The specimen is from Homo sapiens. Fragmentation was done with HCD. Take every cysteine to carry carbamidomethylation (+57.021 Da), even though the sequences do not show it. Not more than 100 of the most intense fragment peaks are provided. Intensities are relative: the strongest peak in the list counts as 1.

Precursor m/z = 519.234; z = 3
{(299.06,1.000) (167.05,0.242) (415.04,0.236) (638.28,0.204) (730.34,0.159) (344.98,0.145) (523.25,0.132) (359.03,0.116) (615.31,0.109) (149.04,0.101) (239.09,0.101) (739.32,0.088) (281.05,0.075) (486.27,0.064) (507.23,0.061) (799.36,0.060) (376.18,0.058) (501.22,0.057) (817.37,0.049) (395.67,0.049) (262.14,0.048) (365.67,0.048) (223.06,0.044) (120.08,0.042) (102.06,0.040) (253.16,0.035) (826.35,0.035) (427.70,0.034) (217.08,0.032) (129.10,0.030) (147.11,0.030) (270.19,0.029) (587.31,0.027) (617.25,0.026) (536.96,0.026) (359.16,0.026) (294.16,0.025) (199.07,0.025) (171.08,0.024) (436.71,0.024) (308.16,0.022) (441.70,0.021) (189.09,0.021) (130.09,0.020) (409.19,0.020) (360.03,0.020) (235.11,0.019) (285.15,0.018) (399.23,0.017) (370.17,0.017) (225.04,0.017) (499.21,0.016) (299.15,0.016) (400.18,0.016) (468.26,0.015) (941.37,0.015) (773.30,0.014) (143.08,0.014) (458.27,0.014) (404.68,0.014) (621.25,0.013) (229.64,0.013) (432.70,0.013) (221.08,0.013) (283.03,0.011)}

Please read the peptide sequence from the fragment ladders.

The 3+ precursor at m/z 519.234 corresponds to a neutral mass of 1554.680 Da.

y ions: C-terminus first, starting mass water plus a proton (19.018):
y1 147.11: +128.09 = K
y2 262.14: +115.03 = D
y3 376.18: +114.04 = N
y4 523.25: +147.07 = F
y5 638.28: +115.03 = D
y6 739.32: +101.04 = T
y7 826.35: +87.03 = S
y8 941.37: +115.02 = D
What remains between the final y ion and the whole peptide (MH+)? 614.32 = a stretch that the mass alone does not identify

b fragments, read from the N-terminus, starting with one proton (1.007):
b2 270.19: +269.18 = a gap that may be L/I + R (this step gives no order)
b3 399.23: +129.04 = E
b4 486.27: +87.04 = S
b5 615.31: +129.04 = E
b6 730.34: +115.03 = D
b7 817.37: +87.03 = S

The steps fix [269.18]ESEDSTDFNDK, where a mass stands for residues that they leave open.

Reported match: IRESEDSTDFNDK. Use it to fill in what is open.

269.18 = IR (calculated 269.185)
Calculated mass 1554.680 Da; observed 1554.680 Da.

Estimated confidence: 99%
Peak identities: {"102.06": "imm. E", "120.08": "imm. F", "129.10": "y1-H2O", "130.09": "y1-NH3", "147.11": "y1", "253.16": "b2-NH3", "262.14": "y2", "270.19": "b2", "299.15": "b5-H2O^2", "308.16": "b5^2", "359.16": "y3-NH3", "365.67": "b6^2", "370.17": "y6^2", "376.18": "y3", "399.23": "b3", "400.18": "b7-H2O^2", "404.68": "y7-H2O^2", "409.19": "b7^2", "458.27": "a4", "468.26": "b4-H2O", "486.27": "b4", "523.25": "y4", "587.31": "a5", "615.31": "b5", "621.25": "y5-NH3", "638.28": "y5", "730.34": "b6", "739.32": "y6", "799.36": "b7-H2O", "817.37": "b7", "826.35": "y7", "941.37": "y8"}